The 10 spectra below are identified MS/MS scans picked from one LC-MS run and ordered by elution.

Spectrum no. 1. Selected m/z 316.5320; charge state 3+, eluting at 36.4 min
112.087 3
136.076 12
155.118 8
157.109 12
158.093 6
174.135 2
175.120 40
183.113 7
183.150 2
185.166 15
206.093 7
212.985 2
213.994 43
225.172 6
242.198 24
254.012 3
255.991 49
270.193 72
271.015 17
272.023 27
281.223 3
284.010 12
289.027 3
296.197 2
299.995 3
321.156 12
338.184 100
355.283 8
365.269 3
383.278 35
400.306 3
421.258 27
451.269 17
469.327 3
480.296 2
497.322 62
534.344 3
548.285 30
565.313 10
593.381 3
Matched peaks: 175.120 = y1 | 338.184 = y2 | 451.269 = y3 | 565.313 = y4 | 270.193 = b2 | 383.278 = b3 | 497.322 = b4 | 157.109 = y1-H2O | 158.093 = y1-NH3 | 321.156 = y2-NH3 | 548.285 = y4-NH3 | 365.269 = b3-H2O | 480.296 = b4-NH3 | 593.381 = b5-NH3 | 242.198 = a2 | 355.283 = a3 | 469.327 = a4 | 112.087 = imm(R-NH3) | 136.076 = imm(Y)
Candidates:
1. RILNIYR | near certain, 99%
Elemental formula: C43H74N14O10 | Intensity explained: 65%

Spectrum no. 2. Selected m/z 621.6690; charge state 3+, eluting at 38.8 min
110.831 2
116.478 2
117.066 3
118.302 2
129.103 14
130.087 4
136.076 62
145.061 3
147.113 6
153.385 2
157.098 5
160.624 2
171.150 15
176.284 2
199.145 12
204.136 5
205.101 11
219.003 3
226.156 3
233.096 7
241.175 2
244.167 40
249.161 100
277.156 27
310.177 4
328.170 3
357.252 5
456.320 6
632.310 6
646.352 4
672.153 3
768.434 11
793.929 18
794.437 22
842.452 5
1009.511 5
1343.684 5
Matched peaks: 147.113 = y1 | 244.167 = y2 | 357.252 = y3 | 456.320 = y4 | 793.929 = y15++ | 277.156 = b2 | 129.103 = y1-H2O | 130.087 = y1-NH3 | 226.156 = y2-H2O | 249.161 = a2 | 157.098 = GV internal | 136.076 = imm(Y) | 794.437 = y15++ isotope
Candidates:
1. YLTATQNTKN[Deamidated]GVDVLPK | very likely, 85%
2. other | long shot, 15%
Elemental formula: C82H135N21O28 | Intensity explained: 72%

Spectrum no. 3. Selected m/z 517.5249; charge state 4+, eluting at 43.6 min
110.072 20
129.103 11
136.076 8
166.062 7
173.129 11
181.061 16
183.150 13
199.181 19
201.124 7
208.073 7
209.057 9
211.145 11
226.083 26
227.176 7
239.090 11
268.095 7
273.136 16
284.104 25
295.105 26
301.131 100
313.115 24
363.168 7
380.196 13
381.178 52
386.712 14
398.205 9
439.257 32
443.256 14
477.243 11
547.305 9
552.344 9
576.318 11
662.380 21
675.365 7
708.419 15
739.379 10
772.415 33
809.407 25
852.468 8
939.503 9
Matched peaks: 547.305 = y4 | 675.365 = y5 | 772.415 = y6 | 386.712 = y6++ | 443.256 = y7++ | 662.380 = y11++ | 129.103 = y1-H2O | 708.419 = y6-CH4SO | 226.083 = b2-H2O | 313.115 = b3-H2O | 439.257 = PILD internal | 552.344 = PILDI internal | 110.072 = imm(H) | 136.076 = imm(Y)
Candidates:
1. ENSLYHPILDIPQM[Oxidation]RPK | very likely, 90%
Elemental formula: C92H147N25O27S | Intensity explained: 35%

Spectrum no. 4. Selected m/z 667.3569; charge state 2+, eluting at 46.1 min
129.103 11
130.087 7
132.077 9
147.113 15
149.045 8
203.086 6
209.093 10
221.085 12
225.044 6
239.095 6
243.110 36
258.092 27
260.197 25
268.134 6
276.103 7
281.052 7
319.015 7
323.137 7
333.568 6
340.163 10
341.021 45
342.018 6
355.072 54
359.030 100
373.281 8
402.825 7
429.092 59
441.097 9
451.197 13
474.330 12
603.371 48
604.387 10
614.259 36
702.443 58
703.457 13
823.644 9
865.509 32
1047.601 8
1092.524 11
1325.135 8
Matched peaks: 147.113 = y1 | 260.197 = y2 | 373.281 = y3 | 474.330 = y4 | 603.371 = y5 | 702.443 = y6 | 865.509 = y7 | 129.103 = y1-H2O | 130.087 = y1-NH3 | 209.093 = b2-H2O | 323.137 = b3-H2O | 451.197 = b4-H2O | 614.259 = b5-H2O | 340.163 = PNQ internal
Candidates:
1. EPNQYVQ[Deamidated]TILK | near certain, 99%
Elemental formula: C60H96N14O20 | Intensity explained: 38%

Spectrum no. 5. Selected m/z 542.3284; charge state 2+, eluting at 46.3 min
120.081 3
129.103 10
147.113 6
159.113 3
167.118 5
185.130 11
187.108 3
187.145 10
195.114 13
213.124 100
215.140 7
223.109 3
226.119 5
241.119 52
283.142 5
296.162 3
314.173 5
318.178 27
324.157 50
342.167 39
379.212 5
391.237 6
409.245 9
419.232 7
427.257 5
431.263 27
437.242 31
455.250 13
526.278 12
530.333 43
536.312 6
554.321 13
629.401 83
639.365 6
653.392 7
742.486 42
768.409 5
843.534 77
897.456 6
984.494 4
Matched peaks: 147.113 = y1 | 318.178 = y3 | 431.263 = y4 | 530.333 = y5 | 629.401 = y6 | 742.486 = y7 | 342.167 = b3 | 455.250 = b4 | 554.321 = b5 | 653.392 = b6 | 129.103 = y1-H2O | 324.157 = b3-H2O | 437.242 = b4-H2O | 536.312 = b5-H2O | 314.173 = a3 | 427.257 = a4 | 185.130 = AI internal
Candidates:
1. [Acetyl]-EVAIVVLGNK | near certain, 99%
Elemental formula: C49H86N12O15 | Intensity explained: 55%

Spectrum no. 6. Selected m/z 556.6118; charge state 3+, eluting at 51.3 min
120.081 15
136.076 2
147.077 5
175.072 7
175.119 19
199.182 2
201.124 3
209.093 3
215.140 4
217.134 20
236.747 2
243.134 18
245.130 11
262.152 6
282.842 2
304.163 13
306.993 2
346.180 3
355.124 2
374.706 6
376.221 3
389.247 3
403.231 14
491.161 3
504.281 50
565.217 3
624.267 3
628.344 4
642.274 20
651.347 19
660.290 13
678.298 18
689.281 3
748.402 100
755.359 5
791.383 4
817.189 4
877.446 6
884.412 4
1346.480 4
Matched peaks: 175.119 = y1 | 304.163 = y2 | 403.231 = y3 | 504.281 = y4 | 651.347 = y5 | 748.402 = y6 | 374.706 = y6++ | 877.446 = y7 | 175.072 = b2 | 565.217 = b6 | 678.298 = b7 | 791.383 = b8 | 660.290 = b7-H2O | 147.077 = a2 | 201.124 = TV internal | 215.140 = LE-CO internal | 217.134 = PF-CO internal | 243.134 = LE internal | 245.130 = PF internal | 346.180 = PFT internal | 120.081 = imm(F)
Candidates:
1. SSSTSDILEPFTVER | near certain, 99%
Elemental formula: C71H114N18O28 | Intensity explained: 82%

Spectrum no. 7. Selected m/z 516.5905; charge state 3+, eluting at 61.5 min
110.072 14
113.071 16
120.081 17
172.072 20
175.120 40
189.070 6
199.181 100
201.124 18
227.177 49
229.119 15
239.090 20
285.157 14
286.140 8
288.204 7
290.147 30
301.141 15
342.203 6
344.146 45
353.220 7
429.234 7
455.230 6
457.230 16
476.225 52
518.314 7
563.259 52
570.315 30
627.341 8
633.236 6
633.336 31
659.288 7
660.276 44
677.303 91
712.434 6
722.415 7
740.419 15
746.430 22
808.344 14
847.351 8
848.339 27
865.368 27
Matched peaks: 175.120 = y1 | 290.147 = y2 | 476.225 = y3 | 563.259 = y4 | 677.303 = y5 | 808.344 = y6 | 865.368 = y7 | 227.177 = b2 | 570.315 = b5 | 740.419 = b7 | 659.288 = y5-H2O | 660.276 = y5-NH3 | 847.351 = y7-H2O | 848.339 = y7-NH3 | 722.415 = b7-H2O | 199.181 = a2 | 189.070 = GM internal | 201.124 = LD-CO internal | 229.119 = LD internal | 286.140 = DLG internal | 342.203 = LLD internal | 344.146 = LDD internal | 457.230 = LLDD internal
Candidates:
1. LLLDDLGMNSWDR | near certain, 99%
Elemental formula: C67H106N18O22S | Intensity explained: 76%

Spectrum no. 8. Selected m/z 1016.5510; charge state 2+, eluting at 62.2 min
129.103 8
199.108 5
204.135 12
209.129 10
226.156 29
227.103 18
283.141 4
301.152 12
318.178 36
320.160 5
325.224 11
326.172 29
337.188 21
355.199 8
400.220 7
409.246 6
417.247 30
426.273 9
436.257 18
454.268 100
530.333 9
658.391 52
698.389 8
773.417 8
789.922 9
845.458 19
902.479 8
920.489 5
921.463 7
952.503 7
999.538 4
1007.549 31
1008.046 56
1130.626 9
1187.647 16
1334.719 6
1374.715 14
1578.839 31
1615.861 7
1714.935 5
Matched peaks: 204.135 = y2 | 318.178 = y3 | 417.247 = y4 | 530.333 = y5 | 658.391 = y7 | 773.417 = y8 | 920.489 = y9 | 1130.626 = y11 | 1187.647 = y12 | 1334.719 = y13 | 1578.839 = y15 | 789.922 = y15++ | 952.503 = y18++ | 226.156 = b2 | 355.199 = b3 | 454.268 = b4 | 698.389 = b6 | 845.458 = b7 | 902.479 = b8 | 999.538 = b9 | 1374.715 = b12 | 1615.861 = b15 | 1714.935 = b16 | 129.103 = y1-H2O | 301.152 = y3-NH3 | 400.220 = y4-NH3 | 209.129 = b2-NH3 | 337.188 = b3-H2O | 436.257 = b4-H2O | 426.273 = a4 | 1007.549 = precursor-H2O++ | 1008.046 = precursor-NH3++ | 199.108 = PE-CO internal | 227.103 = PE internal | 326.172 = PEV internal
Candidates:
1. KPEVPFFGPLFDGAIVNGK | near certain, 99%
Elemental formula: C98H146N22O25 | Intensity explained: 95%

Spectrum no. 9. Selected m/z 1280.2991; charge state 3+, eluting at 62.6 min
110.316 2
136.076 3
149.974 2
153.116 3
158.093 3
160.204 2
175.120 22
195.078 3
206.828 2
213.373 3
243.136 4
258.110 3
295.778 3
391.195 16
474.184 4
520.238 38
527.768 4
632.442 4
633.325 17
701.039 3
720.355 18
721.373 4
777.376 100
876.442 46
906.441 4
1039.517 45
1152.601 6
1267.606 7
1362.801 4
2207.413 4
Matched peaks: 175.120 = y1 | 391.195 = y3 | 520.238 = y4 | 633.325 = y5 | 720.355 = y6 | 777.376 = y7 | 876.442 = y8 | 1039.517 = y9 | 1152.601 = y10 | 1267.606 = y11 | 158.093 = y1-NH3 | 243.136 = LE internal | 258.110 = EQ internal | 474.184 = TQED internal | 136.076 = imm(Y)
Candidates:
1. TSILEQLLYGNHVVGSEMIETQEDIYVGSIETDR | very likely, 90%
Elemental formula: C166H264N42O60S | Intensity explained: 87%

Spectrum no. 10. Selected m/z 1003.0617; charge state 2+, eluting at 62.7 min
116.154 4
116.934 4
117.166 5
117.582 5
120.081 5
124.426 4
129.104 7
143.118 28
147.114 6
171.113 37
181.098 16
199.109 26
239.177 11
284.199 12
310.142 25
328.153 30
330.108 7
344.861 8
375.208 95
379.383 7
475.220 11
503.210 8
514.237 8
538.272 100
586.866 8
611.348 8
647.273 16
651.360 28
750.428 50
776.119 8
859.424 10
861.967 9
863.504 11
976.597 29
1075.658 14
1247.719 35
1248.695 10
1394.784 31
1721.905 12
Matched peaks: 147.114 = y1 | 375.208 = y3 | 538.272 = y4 | 651.360 = y5 | 750.428 = y6 | 863.504 = y7 | 976.597 = y8 | 1075.658 = y9 | 1247.719 = y11 | 1394.784 = y12 | 1721.905 = y15 | 171.113 = b2 | 284.199 = b3 | 611.348 = b6 | 129.104 = y1-H2O | 143.118 = a2 | 181.098 = PT-H2O internal | 199.109 = PT internal | 310.142 = PTE-H2O internal | 328.153 = PTE internal | 475.220 = PTEF internal | 647.273 = PTEFGD internal | 120.081 = imm(F)
Candidates:
1. GIIPTEFGDVLIVIYPMK | near certain, 99%
Elemental formula: C96H153N19O25S | Intensity explained: 85%

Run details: Sample from Homo sapiens. The protease used was trypsin. Fragment ions were generated by HCD.